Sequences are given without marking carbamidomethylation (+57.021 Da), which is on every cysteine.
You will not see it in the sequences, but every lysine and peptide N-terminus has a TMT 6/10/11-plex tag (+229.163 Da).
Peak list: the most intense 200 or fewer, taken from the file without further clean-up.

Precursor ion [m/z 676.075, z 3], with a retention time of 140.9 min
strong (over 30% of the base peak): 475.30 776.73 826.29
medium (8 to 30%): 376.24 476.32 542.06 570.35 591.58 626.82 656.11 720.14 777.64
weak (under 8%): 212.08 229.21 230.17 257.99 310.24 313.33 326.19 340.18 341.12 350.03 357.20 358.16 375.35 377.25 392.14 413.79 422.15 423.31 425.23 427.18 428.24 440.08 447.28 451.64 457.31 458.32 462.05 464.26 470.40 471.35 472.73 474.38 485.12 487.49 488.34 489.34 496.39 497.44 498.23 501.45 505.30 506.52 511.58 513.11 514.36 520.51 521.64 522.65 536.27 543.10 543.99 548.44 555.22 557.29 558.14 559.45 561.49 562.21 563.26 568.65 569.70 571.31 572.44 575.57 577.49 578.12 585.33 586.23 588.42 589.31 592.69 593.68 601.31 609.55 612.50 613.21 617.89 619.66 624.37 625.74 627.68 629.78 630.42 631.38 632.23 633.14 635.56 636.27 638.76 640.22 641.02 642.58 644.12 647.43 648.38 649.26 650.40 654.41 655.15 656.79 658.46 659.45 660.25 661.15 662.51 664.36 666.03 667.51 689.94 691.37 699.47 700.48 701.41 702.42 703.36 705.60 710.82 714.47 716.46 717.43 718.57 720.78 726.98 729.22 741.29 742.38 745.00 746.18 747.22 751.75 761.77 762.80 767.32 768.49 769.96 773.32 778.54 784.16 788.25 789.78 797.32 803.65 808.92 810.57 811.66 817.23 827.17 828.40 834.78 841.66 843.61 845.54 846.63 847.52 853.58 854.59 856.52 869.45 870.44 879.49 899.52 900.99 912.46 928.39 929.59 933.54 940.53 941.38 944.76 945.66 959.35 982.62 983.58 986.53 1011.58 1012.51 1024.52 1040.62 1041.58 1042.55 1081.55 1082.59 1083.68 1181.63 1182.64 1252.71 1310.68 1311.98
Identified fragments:
- 376.24: y1 +K
- 475.30: y2 +V
- 588.42: y3 +L
- 716.46: y4 +Q
- 845.54: y5 +E
- 570.35: b4
- 667.51: b5 +P
- 853.58: b6 +W
- 506.52: b8^2+ +SA
- 1082.59: b9 +A
- 542.06: b9^2+
- 1181.63: b10 +V
- 591.58: b10^2+
- 656.11: b11^2+ +E
- 776.73: b13^2+ +QL
- 826.29: b14^2+ +V
- 497.44: b8-18^2+
- 720.14: b12^2+ or y11-18^2+
- 377.25: y1 isotope
- 476.32: y2 isotope
- 571.31: b4 isotope
- 589.31: y3 isotope
- 717.43: y4 isotope
- 854.59: b6 isotope
- 1083.68: b9 isotope
- 1182.64: b10 isotope
Peptide call: AAVVPWSAAVEQLVK (99%)
Mods: only the fixed ones
Matched intensity: 69%
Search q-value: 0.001
Protein: Kinetochore-associated protein 1 (KNTC1, P50748)
Location: 806-820
Taxon: Homo sapiens
Observed mass: 2025.203 Da
Peptide ends: one end was not made by the enzyme

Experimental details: The sample comes from Homo sapiens. Conditions of this sample: fraction: 2. Protein cleavage by trypsin. Precursors were fragmented using CID; instrument: Orbitrap Fusion Lumos. The fragment scans are low resolution (about ±0.5 m/z).